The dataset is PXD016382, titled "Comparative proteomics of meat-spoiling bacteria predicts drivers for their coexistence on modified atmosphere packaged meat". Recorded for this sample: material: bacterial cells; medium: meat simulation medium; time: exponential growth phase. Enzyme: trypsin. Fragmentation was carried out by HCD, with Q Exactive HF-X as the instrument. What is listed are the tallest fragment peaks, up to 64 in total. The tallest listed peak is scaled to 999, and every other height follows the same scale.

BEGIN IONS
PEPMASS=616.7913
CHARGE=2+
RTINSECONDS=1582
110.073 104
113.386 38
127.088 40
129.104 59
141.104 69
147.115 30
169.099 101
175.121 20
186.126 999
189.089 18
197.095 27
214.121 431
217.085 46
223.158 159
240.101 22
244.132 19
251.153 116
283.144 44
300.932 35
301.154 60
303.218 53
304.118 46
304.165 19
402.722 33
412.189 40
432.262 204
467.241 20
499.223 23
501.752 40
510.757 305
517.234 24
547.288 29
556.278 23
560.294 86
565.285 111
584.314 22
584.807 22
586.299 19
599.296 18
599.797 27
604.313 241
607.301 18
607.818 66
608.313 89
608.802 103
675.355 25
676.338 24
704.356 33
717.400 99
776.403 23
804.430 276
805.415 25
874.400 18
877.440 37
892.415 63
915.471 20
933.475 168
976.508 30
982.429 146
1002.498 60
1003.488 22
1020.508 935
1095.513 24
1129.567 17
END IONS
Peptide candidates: unknown